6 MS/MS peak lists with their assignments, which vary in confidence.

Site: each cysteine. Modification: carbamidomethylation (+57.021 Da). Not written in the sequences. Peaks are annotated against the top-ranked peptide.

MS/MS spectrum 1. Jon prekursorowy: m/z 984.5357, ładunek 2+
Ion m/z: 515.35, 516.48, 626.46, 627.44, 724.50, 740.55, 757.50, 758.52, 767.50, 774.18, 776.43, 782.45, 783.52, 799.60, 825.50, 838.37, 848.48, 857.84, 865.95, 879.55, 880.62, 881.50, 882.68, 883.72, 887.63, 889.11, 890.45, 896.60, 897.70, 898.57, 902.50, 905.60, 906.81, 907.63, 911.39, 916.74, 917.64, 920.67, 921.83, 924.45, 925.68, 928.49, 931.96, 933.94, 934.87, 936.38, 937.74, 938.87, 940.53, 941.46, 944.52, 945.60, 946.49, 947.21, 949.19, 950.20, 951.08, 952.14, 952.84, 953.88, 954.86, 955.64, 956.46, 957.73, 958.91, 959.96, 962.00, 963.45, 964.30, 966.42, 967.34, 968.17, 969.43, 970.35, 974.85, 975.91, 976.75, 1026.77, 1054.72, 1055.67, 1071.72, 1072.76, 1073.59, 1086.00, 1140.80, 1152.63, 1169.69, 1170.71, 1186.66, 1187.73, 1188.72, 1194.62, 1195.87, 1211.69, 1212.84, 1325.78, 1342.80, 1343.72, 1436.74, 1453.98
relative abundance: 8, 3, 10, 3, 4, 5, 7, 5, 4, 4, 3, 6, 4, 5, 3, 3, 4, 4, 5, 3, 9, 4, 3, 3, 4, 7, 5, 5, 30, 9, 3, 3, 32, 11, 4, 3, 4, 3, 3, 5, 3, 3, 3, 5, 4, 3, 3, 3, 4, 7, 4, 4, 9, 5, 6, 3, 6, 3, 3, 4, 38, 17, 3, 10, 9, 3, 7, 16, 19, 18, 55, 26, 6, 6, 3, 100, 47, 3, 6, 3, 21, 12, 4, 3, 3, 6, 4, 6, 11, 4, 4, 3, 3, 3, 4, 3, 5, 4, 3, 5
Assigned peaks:
y4	515.35
y4 isotope	516.48
b5	626.46
y6-NH3	740.55
y6	757.50
b6	782.45
b7-H2O	879.55
b7-NH3	880.62
b7-NH3 isotope	881.50
b7	897.70
b7 isotope	898.57
y8	957.73
precursor-H2O++	975.91
y9	1071.72
y9 isotope	1072.76
y10-NH3	1169.69
y10	1186.66
y10 isotope	1187.73
b10-NH3	1194.62
b10	1211.69
y11-NH3	1325.78
y11	1342.80
y11 isotope	1343.72
b12-NH3	1436.74
Candidate sequences:
* VRQLERDNAELENLIR [0.90]

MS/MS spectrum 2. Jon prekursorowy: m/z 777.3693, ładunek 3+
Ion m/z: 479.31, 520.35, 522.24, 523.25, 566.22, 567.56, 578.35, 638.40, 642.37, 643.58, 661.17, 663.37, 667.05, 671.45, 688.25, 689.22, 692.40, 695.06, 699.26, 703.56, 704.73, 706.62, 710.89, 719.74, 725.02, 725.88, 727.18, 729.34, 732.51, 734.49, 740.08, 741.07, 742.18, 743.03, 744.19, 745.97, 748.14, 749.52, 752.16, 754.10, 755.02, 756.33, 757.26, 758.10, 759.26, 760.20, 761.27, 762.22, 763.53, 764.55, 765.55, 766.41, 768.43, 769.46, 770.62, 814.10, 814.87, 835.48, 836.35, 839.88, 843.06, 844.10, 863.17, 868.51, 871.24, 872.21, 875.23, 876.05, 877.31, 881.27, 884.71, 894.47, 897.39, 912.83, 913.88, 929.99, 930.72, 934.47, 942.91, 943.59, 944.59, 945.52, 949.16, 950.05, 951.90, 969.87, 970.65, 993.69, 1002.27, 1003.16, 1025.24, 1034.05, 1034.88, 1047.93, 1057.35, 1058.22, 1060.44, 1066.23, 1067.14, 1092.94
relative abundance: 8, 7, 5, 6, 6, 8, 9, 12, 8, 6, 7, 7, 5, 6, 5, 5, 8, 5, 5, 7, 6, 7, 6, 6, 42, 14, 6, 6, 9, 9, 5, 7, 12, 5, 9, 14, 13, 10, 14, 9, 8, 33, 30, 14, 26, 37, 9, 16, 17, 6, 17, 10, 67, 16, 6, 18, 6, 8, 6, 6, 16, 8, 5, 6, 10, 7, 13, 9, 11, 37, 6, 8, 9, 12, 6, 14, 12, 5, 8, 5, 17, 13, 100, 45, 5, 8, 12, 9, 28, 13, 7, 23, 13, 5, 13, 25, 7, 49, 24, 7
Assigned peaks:
y4	479.31
y5	578.35
b6	661.17
y14++	871.24
b8	934.47
y15++	944.59
y16++	1002.27
y17++	1066.23
Candidate sequences:
* AKQDM[Oxidation]ACLIREYQEVMNSK [0.90]

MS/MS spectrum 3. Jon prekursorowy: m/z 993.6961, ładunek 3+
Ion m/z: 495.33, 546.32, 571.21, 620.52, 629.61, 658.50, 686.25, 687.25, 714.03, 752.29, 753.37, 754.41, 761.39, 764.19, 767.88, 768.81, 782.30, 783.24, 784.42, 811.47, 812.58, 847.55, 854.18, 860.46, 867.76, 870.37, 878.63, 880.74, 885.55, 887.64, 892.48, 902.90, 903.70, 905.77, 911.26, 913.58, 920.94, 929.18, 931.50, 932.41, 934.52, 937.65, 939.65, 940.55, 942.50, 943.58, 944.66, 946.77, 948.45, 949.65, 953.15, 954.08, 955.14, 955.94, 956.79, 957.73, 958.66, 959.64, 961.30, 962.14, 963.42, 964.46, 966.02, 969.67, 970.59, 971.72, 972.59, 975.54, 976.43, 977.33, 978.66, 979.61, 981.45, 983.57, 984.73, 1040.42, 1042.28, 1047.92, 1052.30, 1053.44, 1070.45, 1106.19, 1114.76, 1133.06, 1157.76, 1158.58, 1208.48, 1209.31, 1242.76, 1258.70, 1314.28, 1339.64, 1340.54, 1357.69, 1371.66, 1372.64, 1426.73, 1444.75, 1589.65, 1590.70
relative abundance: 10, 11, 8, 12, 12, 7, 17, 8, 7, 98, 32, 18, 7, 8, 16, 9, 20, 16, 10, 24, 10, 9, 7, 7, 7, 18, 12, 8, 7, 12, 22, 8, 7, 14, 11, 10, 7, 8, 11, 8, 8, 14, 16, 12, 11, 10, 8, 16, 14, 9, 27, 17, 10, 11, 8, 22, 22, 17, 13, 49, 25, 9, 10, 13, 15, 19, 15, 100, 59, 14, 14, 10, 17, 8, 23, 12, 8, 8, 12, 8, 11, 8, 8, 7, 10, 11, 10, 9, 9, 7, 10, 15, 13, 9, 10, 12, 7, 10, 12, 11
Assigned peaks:
y3	495.33
y5	752.29
y5 isotope	753.37
y12++	767.88
y13++	811.47
y14++	867.76
y15++	911.26
b19++	970.59
y7	1040.42
b21++	1114.76
b11	1158.58
y10	1314.28
Candidate sequences:
* M[Oxidation]TGSCCGSTLSSLSYGGGCCQPCCCR [0.99]

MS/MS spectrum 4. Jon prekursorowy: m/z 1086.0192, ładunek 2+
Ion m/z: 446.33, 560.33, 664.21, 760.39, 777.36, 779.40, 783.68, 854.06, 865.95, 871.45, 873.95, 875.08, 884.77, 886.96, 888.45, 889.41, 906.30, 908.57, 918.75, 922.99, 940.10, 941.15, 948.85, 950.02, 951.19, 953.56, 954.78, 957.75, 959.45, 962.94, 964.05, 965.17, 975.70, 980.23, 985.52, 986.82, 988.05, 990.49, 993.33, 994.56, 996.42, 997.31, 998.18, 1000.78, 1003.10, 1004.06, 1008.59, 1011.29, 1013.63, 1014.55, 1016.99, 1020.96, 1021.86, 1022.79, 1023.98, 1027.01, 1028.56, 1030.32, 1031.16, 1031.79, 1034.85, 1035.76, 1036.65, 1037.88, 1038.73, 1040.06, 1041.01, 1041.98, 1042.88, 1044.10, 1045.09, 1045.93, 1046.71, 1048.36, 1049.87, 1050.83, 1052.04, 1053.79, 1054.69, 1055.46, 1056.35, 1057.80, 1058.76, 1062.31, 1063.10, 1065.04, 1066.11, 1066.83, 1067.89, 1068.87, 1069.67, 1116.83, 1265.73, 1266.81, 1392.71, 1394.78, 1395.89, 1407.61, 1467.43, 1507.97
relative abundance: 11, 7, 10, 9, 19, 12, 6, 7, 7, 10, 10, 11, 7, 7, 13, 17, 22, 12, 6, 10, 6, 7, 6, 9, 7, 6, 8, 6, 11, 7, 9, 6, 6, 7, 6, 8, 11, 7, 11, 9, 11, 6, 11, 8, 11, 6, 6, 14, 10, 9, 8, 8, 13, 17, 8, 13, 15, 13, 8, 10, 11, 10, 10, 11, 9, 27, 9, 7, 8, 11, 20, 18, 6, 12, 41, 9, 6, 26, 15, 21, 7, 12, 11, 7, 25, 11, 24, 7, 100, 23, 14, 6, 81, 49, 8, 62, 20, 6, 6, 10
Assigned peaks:
y4	446.33
b5	664.21
b6-NH3	760.39
b6	777.36
y7	779.40
b7-H2O	888.45
b7-NH3	889.41
b7	906.30
y8	908.57
b8-H2O	985.52
y9	1055.46
y9 isotope	1056.35
y11	1265.73
y11 isotope	1266.81
b11	1392.71
y12	1394.78
y12 isotope	1395.89
y13	1507.97
Candidate sequences:
* CCQTNIEPIFEGYISALR [0.90]

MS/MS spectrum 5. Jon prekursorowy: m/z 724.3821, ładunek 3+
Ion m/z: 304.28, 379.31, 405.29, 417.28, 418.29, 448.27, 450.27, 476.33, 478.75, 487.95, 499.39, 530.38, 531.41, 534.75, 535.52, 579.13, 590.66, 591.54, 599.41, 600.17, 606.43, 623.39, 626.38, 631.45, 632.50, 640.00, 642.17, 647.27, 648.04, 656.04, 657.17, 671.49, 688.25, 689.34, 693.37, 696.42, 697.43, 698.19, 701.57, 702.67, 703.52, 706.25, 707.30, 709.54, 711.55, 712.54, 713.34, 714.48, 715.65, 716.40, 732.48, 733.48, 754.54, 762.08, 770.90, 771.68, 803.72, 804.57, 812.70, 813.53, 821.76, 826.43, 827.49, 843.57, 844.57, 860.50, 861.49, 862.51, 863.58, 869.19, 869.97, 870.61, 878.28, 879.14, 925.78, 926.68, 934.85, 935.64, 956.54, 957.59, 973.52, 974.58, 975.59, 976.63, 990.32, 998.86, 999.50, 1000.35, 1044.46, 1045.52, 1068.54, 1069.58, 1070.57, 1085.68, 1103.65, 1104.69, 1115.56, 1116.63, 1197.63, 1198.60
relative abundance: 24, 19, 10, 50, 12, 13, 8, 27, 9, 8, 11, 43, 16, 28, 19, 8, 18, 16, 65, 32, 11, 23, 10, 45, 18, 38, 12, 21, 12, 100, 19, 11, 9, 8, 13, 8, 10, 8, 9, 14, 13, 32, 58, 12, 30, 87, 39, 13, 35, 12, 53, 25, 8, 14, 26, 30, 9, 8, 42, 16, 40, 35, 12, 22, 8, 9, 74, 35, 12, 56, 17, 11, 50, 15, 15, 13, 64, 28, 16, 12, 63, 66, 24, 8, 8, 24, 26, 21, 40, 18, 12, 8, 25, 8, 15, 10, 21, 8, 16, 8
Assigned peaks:
y2	304.28
y3	417.28
y3 isotope	418.29
y8++	487.95
b8++	499.39
y4	530.38
y4 isotope	531.41
b9++	534.75
b10++	599.41
b5	626.38
y5	631.45
y5 isotope	632.50
b11++	656.04
y12++	709.54
y6	732.48
y6 isotope	733.48
b6	754.54
b13++	770.90
b14++	821.76
y7	861.49
y7 isotope	862.51
b15++	878.28
b16++	934.85
y8-H2O	956.54
y8	974.58
y8 isotope	975.59
b9	1068.54
b9 isotope	1069.58
y9	1103.65
y9 isotope	1104.69
b10	1197.63
b10 isotope	1198.60
Candidate sequences:
* VRQLEQENAELETTLLER [0.99]

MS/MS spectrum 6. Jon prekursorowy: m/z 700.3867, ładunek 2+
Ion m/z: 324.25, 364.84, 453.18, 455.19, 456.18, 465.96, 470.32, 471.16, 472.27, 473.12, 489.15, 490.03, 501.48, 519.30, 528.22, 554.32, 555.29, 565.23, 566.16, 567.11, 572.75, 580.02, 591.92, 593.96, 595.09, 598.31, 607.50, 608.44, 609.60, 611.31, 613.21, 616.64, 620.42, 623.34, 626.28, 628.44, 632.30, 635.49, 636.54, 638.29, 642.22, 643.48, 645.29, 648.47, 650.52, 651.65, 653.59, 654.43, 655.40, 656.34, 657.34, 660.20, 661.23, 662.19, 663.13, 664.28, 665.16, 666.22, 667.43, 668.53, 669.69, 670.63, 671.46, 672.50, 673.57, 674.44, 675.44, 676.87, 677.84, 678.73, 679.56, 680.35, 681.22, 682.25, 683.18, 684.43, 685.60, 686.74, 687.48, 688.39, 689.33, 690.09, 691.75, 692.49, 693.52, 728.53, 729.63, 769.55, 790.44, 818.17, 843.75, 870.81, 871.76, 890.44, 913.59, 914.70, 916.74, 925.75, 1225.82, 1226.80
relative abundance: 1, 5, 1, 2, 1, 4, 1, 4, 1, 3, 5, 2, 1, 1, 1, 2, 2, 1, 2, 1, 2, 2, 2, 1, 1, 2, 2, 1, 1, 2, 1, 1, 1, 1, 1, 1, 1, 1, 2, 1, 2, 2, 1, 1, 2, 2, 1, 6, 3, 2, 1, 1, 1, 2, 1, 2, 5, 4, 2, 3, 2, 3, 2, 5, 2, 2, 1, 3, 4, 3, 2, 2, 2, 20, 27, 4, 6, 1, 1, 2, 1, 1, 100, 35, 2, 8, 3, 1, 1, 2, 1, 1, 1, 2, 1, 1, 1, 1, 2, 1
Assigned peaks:
y6++	364.84
y8++	465.96
b6-H2O	654.43
b6	672.50
b6 isotope	673.57
precursor-H2O++	691.75
y6	728.53
y6 isotope	729.63
Candidate sequences:
* QLVESDINGLRR [0.75]

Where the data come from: The specimen is from Homo sapiens. The study asks how ATAD5, a PCNA unloader, limits R-loops at transcription-replication conflicts. Strep-tagged ATAD5 was pulled down from nuclear extracts of transfected HEK293T cells and compared with mock pull-downs to identify interacting proteins such as RNA helicases. Digested with trypsin. The fragmentation method was CID, and the measurements were made on Orbitrap Fusion Lumos. Fragment masses are of low resolution, good to about 0.5 m/z.